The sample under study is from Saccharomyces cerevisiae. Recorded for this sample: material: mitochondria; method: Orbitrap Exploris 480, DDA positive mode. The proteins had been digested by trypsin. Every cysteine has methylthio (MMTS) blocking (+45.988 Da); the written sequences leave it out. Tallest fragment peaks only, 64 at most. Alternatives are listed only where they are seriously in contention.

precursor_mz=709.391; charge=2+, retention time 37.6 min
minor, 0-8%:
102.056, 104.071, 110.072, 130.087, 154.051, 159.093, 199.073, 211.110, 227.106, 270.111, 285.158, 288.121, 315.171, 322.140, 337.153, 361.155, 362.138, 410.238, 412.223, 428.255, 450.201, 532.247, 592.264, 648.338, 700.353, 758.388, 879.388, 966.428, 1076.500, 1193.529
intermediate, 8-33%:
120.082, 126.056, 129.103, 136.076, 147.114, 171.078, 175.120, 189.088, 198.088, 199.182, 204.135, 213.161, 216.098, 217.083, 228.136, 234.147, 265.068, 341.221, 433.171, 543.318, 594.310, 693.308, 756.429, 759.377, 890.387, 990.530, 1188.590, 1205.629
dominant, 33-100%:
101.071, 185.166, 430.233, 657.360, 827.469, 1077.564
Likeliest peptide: IVQSYAVNLPEGK (firm)
Calculated monoisotopic mass: 1416.7613 Da
Matched intensity: 69%
Bond coverage: 10 of 12
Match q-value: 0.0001
Protein match: Homoaconitase, mitochondrial (LYS4, P49367)
Position in protein: 27-39
Organism: Saccharomyces cerevisiae
Measured neutral mass: 1416.767 Da
Marked peaks: 101.071 (imm Q), 102.056 (imm E), 129.103 (y1-H2O), 130.087 (y1-NH3), 136.076 (imm Y), 147.114 (y1), 185.166 (a2), 198.088 (QS-H2O internal), 204.135 (y2), 213.161 (b2), 216.098 (QS internal), 227.106 (PE internal), 228.136 (VQ internal), 285.158 (AVN internal), 315.171 (y3-H2O), 322.140 (SYA internal), 341.221 (b3), 410.238 (b4-H2O), 412.223 (y4-H2O), 428.255 (b4), 430.233 (y4), 450.201 (QSYA internal), 543.318 (y5), 594.310 (y11-H2O²⁺), 657.360 (y6), 756.429 (y7), 827.469 (y8), 990.530 (y9), 1077.564 (y10), 1188.590 (y11-NH3), 1205.629 (y11)